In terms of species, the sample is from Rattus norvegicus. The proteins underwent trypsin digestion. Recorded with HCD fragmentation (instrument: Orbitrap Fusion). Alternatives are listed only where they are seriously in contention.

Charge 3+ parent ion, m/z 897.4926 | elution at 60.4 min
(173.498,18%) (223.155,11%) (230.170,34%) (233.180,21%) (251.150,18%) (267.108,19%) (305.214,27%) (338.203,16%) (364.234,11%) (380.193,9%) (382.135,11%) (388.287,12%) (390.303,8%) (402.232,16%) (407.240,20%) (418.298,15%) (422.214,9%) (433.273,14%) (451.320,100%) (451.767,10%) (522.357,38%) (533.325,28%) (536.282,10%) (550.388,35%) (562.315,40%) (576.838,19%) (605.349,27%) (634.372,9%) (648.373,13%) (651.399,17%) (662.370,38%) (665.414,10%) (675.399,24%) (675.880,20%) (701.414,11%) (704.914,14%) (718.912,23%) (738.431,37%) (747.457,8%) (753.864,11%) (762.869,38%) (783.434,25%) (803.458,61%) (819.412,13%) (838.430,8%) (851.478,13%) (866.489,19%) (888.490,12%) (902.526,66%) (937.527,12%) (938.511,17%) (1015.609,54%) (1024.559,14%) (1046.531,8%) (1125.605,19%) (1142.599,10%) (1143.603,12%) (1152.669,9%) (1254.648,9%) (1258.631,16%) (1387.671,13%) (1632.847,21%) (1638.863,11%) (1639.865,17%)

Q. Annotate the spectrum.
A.
m/z 451.320: y1 +K(tmtpro)
m/z 522.357: y2 +A
m/z 651.399: y3 +E
m/z 738.431: y4 +S
m/z 866.489: y5 +Q
m/z 937.527: y6 +A
m/z 1024.559: y7 +S
m/z 1125.605: y8 +T
m/z 1254.648: y9 +E
m/z 838.430: y13++
m/z 433.273: b1 +(tmtpro)-Q
m/z 562.315: b2 +E
m/z 675.399: b3 +L
m/z 803.458: b4 +Q
m/z 902.526: b5 +V
m/z 1015.609: b6 +L
m/z 1152.669: b7 +H
m/z 576.838: b7++
m/z 605.349: b8++ +G
m/z 662.370: b9++ +N
m/z 718.912: b10++ +L
m/z 783.434: b11++ +E
m/z 634.372: y3-NH3
m/z 223.155: int(LH-CO)
m/z 251.150: int(LH)
m/z 407.240: int(VLHG)
m/z 422.214: int(LHGN)
m/z 305.214: whole tag

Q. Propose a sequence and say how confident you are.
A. (tmtpro)-QELQVLHGNLETSAQSEAK(tmtpro)
Estimated confidence: 99%

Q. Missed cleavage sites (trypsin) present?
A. Count: 0.

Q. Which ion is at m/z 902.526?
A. mz=902.526; ion=b5; description=the first 5 residues (QELQV), charge 1+

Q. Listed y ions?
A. y1, y2, y3, y4, y5, y6, y7, y8, y9 and y13.

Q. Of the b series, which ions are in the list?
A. b1, b2, b3, b4, b5, b6, b7, b8, b9, b10 and b11.